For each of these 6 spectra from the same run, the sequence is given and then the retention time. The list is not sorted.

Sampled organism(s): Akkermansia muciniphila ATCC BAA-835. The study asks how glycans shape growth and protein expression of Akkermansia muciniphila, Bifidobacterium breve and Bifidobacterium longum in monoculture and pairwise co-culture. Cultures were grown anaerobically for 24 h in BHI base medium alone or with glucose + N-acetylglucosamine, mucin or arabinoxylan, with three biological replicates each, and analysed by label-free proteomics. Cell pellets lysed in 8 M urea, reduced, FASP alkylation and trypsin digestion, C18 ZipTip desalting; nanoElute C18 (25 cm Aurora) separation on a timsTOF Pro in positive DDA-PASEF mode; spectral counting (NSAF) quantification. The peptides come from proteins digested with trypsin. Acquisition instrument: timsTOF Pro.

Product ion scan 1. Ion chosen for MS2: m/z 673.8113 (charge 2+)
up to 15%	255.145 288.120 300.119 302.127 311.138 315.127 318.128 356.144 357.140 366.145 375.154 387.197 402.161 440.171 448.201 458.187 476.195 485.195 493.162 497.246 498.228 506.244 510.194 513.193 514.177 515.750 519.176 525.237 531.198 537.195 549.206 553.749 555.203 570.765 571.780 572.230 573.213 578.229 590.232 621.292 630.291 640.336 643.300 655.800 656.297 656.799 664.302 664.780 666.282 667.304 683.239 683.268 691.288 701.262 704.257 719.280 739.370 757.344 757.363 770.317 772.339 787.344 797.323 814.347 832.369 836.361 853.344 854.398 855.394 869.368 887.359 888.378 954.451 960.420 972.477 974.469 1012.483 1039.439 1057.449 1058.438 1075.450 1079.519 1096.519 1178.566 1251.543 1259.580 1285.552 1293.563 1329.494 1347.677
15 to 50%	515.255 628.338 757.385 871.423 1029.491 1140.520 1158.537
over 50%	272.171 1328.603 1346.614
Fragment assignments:
| m/z | ion |
|---|---|
| 272.171 | y2 |
| 387.197 | y3 |
| 515.255 | y4 |
| 628.338 | y5 |
| 757.385 | y6 |
| 871.423 | y7 |
| 972.477 | y8 |
| 1029.491 | y9 |
| 1158.537 | y10 |
| 1259.580 | y11 |
| 630.291 | y11++ |
| 318.128 | b3 |
| 375.154 | b4 |
| 476.195 | b5 |
| 590.232 | b6 |
| 719.280 | b7 |
| 832.369 | b8 |
| 960.420 | b9 |
| 1075.450 | b10 |
| 255.145 | y2-NH3 |
| 497.246 | y4-H2O |
| 498.228 | y4-NH3 |
| 739.370 | y6-H2O |
| 854.398 | y7-NH3 |
| 954.451 | y8-H2O |
| 1012.483 | y9-NH3 |
| 506.244 | y9-H2O++ |
| 1140.520 | y10-H2O |
| 570.765 | y10-H2O++ |
| 621.292 | y11-H2O++ |
| 300.119 | b3-H2O |
| 357.140 | b4-H2O |
| 458.187 | b5-H2O |
| 572.230 | b6-H2O |
| 573.213 | b6-NH3 |
| 701.262 | b7-H2O |
| 814.347 | b8-H2O |
| 1057.449 | b10-H2O |
| 1058.438 | b10-NH3 |
| 448.201 | a5 |
| 691.288 | a7 |
| 1346.614 | prec |
| 288.120 | int. TEG |
| 402.161 | int. EGTN |
Assignment: STEGTNEIQDPR [99%]
Recorded at 8.6 min

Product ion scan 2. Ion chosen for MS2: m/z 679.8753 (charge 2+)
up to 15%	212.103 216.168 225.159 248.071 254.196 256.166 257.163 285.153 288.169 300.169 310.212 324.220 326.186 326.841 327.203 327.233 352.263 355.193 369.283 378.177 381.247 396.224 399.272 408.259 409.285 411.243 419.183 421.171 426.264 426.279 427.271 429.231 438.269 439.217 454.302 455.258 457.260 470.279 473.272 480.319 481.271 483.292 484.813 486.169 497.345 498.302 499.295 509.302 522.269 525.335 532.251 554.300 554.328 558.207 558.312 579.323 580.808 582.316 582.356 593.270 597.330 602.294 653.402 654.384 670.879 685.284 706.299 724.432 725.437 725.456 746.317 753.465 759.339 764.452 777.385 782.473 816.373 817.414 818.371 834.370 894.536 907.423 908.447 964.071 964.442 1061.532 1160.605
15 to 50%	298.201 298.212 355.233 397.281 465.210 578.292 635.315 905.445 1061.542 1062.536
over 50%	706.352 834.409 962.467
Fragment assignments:
| m/z | ion |
|---|---|
| 378.177 | y3 |
| 465.210 | y4 |
| 578.292 | y5 |
| 635.315 | y6 |
| 706.352 | y7 |
| 777.385 | y8 |
| 834.409 | y9 |
| 905.445 | y10 |
| 962.467 | y11 |
| 1061.542 | y12 |
| 1160.605 | y13 |
| 580.808 | y13++ |
| 298.212 | b3 |
| 397.281 | b4 |
| 454.302 | b5 |
| 525.335 | b6 |
| 582.356 | b7 |
| 653.402 | b8 |
| 724.432 | b9 |
| 894.536 | b11 |
| 522.269 | y12-H2O++ |
| 369.283 | a4 |
| 497.345 | a6 |
| 670.879 | prec-H2O++ |
| 248.071 | int. SC[+57.0215] |
| 256.166 | int. VVG |
| 285.153 | int. VGAG |
| 327.203 | int. VVGA |
| 355.233 | int. VVVG |
Assignment: VVVVGAGAAGISC[+57.0215]AK [99%]
Recorded at 14.1 min

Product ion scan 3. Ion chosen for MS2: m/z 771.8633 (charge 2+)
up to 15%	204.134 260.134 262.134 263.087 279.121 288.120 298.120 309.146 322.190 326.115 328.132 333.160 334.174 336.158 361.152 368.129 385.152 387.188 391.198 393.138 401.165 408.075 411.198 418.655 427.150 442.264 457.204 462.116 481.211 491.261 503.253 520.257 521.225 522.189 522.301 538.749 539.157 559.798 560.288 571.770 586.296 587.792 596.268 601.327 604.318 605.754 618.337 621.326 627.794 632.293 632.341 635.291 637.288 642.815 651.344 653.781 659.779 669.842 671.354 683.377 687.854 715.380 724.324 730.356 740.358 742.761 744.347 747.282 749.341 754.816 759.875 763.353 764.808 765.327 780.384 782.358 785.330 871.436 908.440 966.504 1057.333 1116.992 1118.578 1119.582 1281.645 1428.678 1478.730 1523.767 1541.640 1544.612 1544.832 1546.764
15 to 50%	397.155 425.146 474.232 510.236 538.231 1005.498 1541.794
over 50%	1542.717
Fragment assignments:
| m/z | ion |
|---|---|
| 322.190 | y2 |
| 522.301 | y4 |
| 651.344 | y5 |
| 780.384 | y6 |
| 908.440 | y7 |
| 1005.498 | y8 |
| 503.253 | y8++ |
| 1118.578 | y9 |
| 559.798 | y9++ |
| 1281.645 | y10 |
| 669.842 | y11++ |
| 425.146 | b4 |
| 538.231 | b5 |
| 635.291 | b6 |
| 763.353 | b7 |
| 361.152 | b4-CH4SO |
| 474.232 | b5-CH4SO |
| 397.155 | a4 |
| 510.236 | a5 |
| 1542.717 | prec |
| 334.174 | int. GYL |
| 368.129 | int. M[+15.9949]GY |
| 481.211 | int. M[+15.9949]GYL |
| 1119.582 | y9 isotope |
Assignment: GM[+15.9949]GYLPQEESIFR [99%]
Recorded at 18.4 min

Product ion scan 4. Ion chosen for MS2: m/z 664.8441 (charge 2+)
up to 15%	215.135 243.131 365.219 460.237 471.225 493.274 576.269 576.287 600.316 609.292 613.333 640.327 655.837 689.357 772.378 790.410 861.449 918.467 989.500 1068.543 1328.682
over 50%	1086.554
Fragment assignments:
| m/z | ion |
|---|---|
| 576.269 | y4 |
| 689.357 | y5 |
| 790.410 | y6 |
| 861.449 | y7 |
| 918.467 | y8 |
| 989.500 | y9 |
| 1086.554 | y10 |
| 600.316 | y11++ |
| 243.131 | b2 |
| 640.327 | b7 |
| 1068.543 | y10-H2O |
| 215.135 | a2 |
| 655.837 | prec-H2O++ |
| 1328.682 | prec |
Assignment: ELPAGATLEHYK [99%]
Recorded at 12.9 min

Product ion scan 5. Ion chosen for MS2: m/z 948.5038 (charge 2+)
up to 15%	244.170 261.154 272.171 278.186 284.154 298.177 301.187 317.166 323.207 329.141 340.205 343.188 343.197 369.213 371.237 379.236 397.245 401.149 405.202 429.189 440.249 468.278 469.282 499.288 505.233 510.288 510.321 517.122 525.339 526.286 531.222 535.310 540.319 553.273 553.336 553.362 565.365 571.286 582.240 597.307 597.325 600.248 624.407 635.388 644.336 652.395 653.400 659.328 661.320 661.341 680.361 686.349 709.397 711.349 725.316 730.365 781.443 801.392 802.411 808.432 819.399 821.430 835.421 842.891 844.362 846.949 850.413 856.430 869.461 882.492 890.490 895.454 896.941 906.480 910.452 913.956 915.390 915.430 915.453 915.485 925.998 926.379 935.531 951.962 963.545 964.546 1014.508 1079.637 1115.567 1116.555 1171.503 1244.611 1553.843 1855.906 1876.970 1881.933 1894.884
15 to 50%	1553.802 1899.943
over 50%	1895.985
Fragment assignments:
| m/z | ion |
|---|---|
| 272.171 | y2 |
| 371.237 | y3 |
| 659.328 | y5 |
| 730.365 | y6 |
| 801.392 | y7 |
| 915.453 | y8 |
| 1014.508 | y9 |
| 1115.567 | y10 |
| 1244.611 | y11 |
| 1553.802 | y14 |
| 856.430 | y16++ |
| 343.197 | b4 |
| 440.249 | b5 |
| 553.336 | b6 |
| 652.395 | b7 |
| 781.443 | b8 |
| 882.492 | b9 |
| 963.545 | b10-H2O |
| 525.339 | a6 |
| 624.407 | a7 |
| 1895.985 | prec |
| 298.177 | int. SPL |
| 369.213 | int. ASPL |
| 397.245 | int. SPLV |
Assignment: LAASPLVETVNAAC[+57.0215]QVPR [99%]
Recorded at 19.1 min

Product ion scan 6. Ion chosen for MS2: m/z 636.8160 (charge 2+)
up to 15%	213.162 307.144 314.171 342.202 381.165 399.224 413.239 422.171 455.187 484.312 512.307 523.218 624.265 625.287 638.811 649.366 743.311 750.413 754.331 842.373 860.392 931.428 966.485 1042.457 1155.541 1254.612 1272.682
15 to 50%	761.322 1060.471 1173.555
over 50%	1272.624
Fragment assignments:
| m/z | ion |
|---|---|
| 307.144 | y2 |
| 422.171 | y3 |
| 523.218 | y4 |
| 624.265 | y5 |
| 761.322 | y6 |
| 381.165 | y6++ |
| 860.392 | y7 |
| 931.428 | y8 |
| 1060.471 | y9 |
| 1173.555 | y10 |
| 213.162 | b2 |
| 342.202 | b3 |
| 413.239 | b4 |
| 512.307 | b5 |
| 649.366 | b6 |
| 750.413 | b7 |
| 966.485 | b9 |
| 743.311 | y6-H2O |
| 842.373 | y7-H2O |
| 1042.457 | y9-H2O |
| 1155.541 | y10-H2O |
| 484.312 | a5 |
| 1272.624 | prec |
| 314.171 | int. LEA |
| 455.187 | int. HTTD |
Assignment: VLEAVHTTDC[+57.0215]K [99%]
Recorded at 8.7 min